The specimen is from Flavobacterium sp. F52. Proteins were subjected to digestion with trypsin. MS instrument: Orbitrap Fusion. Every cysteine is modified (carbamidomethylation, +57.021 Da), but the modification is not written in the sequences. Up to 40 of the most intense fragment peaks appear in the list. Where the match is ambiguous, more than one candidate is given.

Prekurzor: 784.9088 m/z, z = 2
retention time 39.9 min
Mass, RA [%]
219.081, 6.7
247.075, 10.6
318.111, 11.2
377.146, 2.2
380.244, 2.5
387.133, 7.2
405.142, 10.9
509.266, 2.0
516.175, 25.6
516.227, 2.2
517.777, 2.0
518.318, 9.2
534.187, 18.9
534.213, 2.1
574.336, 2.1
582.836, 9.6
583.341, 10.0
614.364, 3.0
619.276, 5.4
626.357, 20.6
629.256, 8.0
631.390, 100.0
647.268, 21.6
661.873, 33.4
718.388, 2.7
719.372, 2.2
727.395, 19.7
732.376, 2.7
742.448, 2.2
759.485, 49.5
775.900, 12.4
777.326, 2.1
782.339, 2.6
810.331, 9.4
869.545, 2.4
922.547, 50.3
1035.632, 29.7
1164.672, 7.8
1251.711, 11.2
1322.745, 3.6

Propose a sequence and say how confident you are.
DMASELYKPFVIR
Estimated probability: 99%

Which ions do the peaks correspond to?
631.390 y5, 922.547 y7, 759.485 y6, 661.873 y11^2+, 1035.632 y8, 516.175 b5-H2O, 647.268 b6, 626.357 y10^2+, 727.395 y12^2+, 534.187 b5, 775.900 precursor-H2O^2+, 1251.711 y10, 318.111 b3, 405.142 b4, 247.075 b2, 583.341 y9^2+ isotope, 582.836 y9^2+, 810.331 b7, 518.318 y8^2+, 629.256 b6-H2O, 1164.672 y9, 387.133 b4-H2O, 219.081 a2, 619.276 a6, 1322.745 y11, 614.364 y5-NH3, 718.388 y12-H2O^2+, 782.339 a7, 380.244 y6^2+, 377.146 a4

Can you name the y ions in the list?
y5, y6, y7, y8, y9, y10, y11 and y12.

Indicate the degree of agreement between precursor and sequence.
Referenced to the computed m/z of 784.9107, the error is -2.4 ppm.

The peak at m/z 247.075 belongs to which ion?
m/z 247.075 represents b2, namely the first 2 residues (DM), charge 1+.

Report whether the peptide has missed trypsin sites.
There are none.